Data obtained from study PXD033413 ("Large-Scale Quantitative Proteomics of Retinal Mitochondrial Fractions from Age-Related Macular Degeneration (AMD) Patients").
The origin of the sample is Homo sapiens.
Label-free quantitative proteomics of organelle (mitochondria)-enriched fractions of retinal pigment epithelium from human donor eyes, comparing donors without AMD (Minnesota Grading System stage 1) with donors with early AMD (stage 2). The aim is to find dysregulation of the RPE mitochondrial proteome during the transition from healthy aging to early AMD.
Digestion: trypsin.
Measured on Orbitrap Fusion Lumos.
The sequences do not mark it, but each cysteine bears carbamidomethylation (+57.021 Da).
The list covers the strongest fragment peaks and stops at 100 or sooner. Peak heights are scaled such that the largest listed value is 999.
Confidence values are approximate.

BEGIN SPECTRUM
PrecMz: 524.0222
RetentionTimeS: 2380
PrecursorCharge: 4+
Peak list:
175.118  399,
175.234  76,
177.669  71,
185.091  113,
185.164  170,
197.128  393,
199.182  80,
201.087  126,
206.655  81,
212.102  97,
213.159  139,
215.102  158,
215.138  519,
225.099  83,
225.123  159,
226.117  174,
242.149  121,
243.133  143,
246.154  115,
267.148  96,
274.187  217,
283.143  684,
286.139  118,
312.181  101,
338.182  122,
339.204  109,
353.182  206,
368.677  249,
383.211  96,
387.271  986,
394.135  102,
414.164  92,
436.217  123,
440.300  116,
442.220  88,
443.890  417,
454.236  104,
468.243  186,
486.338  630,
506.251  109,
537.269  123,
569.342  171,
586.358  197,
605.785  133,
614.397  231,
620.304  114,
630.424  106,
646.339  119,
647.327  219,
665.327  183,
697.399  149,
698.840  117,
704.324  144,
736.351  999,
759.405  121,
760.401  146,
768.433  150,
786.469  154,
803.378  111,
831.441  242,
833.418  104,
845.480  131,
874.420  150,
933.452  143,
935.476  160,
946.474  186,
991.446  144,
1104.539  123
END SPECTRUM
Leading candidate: LRGIEQAVQSHAVAEEEAR [0.90]
PTMs: none | Chemical formula: C87H145N29O31 | Error: -3.1 ppm | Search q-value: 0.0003 | Precursor neutral mass: 2092.060 Da | Stretches of unproven order: L1-I4, V8-S10, A14-E17
Peak annotations: 175.12 (y1); 246.15 (y2); 440.30 (b4); 506.25 (y9++); 569.34 (b5); 697.40 (b6); 698.84 (y13++); 704.32 (y6); 768.43 (b7); 803.38 (y7); 874.42 (y8)